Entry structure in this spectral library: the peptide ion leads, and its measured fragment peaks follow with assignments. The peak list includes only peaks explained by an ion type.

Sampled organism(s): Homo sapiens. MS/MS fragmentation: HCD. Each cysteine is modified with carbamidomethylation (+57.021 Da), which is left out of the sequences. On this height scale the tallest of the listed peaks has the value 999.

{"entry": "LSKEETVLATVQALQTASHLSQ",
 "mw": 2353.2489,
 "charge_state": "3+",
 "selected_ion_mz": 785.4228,
 "peak_list": [[130.051, 493, "y1-NH3"], [147.077, 999, "y1"], [173.129, 220, "a2"], [201.125, 260, "b2"], [234.109, 766, "y2"], [338.184, 231, "int SHL"], [484.255, 380, "y4"], [527.795, 609, "b10-H2O^2"], [536.799, 226, "b10^2"], [571.285, 428, "y5"], [577.330, 358, "b11-H2O^2"], [587.302, 317, "b5"], [642.323, 381, "y6"], [688.353, 203, "b6"], [743.368, 779, "y7"], [769.411, 300, "b7-H2O"], [787.421, 903, "b7"], [853.420, 268, "y8-H2O"], [854.401, 542, "y8-NH3"], [871.430, 542, "y8"], [900.506, 435, "b8"], [971.543, 520, "b9"], [984.515, 639, "y9"], [1054.587, 438, "b10-H2O"], [1153.646, 212, "b11-H2O"], [1166.586, 342, "y11-NH3"], [1183.609, 280, "y11"]]}
Probability correct: 0.99

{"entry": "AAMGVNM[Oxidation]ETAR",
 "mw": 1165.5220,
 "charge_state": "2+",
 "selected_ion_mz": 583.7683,
 "peak_list": [[104.054, 738, "imm(M)"], [115.087, 331, "a2"], [129.103, 216, "int GV-CO"], [143.082, 194, "b2"], [157.098, 75, "int GV"], [173.092, 95, "int TA"], [175.119, 175, "y1"], [189.070, 225, "int MG"], [246.156, 109, "y2"], [260.107, 85, "int AMG"], [262.086, 80, "int NM[Oxidation]"], [331.145, 198, "b4"], [347.205, 126, "y3"], [369.166, 150, "y6^2"], [476.248, 203, "y4"], [512.732, 222, "y9^2"], [559.284, 85, "y5-CH4SO"], [623.285, 191, "y5"], [673.327, 499, "y6-CH4SO"], [737.326, 891, "y6"], [772.398, 139, "y7-CH4SO"], [829.418, 810, "y8-CH4SO"], [836.399, 164, "y7"], [893.417, 999, "y8"], [960.457, 227, "y9-CH4SO"], [1024.457, 201, "y9"]]}
Probability correct: 0.99

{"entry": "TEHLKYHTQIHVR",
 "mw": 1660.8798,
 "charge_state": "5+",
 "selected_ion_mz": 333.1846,
 "peak_list": [[110.072, 999, "imm(H)"], [136.076, 227, "imm(Y)"], [175.120, 618, "y1"], [206.129, 174, "y3^2"], [274.188, 811, "y2"], [350.148, 70, "b3-H2O"], [411.249, 650, "y3"], [436.744, 160, "y7-H2O^2"], [524.332, 267, "y4"], [652.394, 74, "y5"], [753.438, 289, "y6"]]}
Probability correct: 0.99